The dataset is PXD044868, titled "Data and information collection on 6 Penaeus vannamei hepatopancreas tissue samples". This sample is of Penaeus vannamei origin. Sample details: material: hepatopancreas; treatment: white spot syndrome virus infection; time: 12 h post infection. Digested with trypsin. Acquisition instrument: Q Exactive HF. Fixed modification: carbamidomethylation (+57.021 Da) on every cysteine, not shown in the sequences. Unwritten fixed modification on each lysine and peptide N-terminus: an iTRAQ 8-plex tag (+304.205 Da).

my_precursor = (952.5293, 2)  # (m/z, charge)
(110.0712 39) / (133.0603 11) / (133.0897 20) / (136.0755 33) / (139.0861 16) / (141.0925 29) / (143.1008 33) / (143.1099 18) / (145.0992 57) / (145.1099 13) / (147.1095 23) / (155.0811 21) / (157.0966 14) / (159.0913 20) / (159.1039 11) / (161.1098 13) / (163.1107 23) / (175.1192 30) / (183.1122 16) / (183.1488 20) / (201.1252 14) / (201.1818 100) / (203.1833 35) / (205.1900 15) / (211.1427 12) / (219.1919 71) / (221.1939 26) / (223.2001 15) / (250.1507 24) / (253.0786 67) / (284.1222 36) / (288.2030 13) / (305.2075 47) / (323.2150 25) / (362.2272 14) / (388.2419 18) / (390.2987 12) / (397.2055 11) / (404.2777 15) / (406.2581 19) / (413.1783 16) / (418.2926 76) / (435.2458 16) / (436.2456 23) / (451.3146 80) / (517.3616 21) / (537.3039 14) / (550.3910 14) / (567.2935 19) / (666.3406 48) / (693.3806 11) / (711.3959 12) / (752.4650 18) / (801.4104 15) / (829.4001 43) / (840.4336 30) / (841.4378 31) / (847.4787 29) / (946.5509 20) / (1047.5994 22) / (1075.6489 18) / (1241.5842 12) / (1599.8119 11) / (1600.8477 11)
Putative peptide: TMEYPWEIVK
Reliability: 99%
PTMs: only the fixed ones
Monoisotopic mass: 1903.0375 Da
Precursor mass error: +3.4 ppm
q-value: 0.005
From protein: Medium-chain specific acyl-CoA dehydrogenase, mitochondrial (C7M84_025422, A0A423TY88)
Taxon: Penaeus vannamei
Measured neutral mass: 1903.044 Da
Labelled peaks: y1 +K (451.3146), y2 +V (550.3910), y6 (1075.6489), b1 +T (406.2581), b2 +M (537.3039), b3 +E (666.3406), b4 +Y (829.4001), b7 +PWE (1241.5842), a4 (801.4104), immonium Y (136.0755), immonium W (159.0913)